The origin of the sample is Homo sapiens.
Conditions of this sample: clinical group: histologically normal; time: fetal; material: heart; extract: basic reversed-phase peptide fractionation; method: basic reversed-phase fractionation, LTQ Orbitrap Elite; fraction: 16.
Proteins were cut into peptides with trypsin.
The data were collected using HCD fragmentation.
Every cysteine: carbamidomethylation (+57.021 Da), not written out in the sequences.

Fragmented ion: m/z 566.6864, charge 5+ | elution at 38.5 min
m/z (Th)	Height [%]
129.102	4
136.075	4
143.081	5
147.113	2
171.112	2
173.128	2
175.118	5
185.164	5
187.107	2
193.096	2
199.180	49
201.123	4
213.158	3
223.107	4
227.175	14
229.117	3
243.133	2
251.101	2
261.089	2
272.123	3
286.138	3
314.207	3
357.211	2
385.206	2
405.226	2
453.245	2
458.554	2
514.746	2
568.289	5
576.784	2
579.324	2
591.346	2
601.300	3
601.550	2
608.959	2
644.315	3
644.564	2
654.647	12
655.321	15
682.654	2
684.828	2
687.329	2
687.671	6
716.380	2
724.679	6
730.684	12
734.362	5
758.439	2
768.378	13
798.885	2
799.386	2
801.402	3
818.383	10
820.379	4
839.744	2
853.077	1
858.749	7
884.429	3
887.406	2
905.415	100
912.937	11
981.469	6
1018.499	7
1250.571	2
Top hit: (carb)-VLGDVIEVHGKHEERQDEHGFISR - confident
Modifications: carbamylation on the N-terminus
Protein match: Alpha-crystallin B chain (CRYAB, P02511)
Protein positions: 93-116
Organism: Homo sapiens
Observed mass: 2828.396 Da
Peak annotations:
y(19)+++ 768.378
y(18)+++ 730.684
y(16)+++ 654.647
y(15)++ 912.937
y(22)+++ 858.749
y(16)++ 981.469
y(17)+++ 687.671
y(1) 175.118
b(1) 143.081
y(13)++ 820.379
int(LGD) 286.138
y(14)++ 884.429
y(20)+++ 801.402
int(GDV) 272.123
y(5) 579.324
y(15)+++ 608.959
y(11)++ 687.329
int(LGDV) 385.206
y(6) 716.380
y(11)+++ 458.554
y(21)+++ 839.744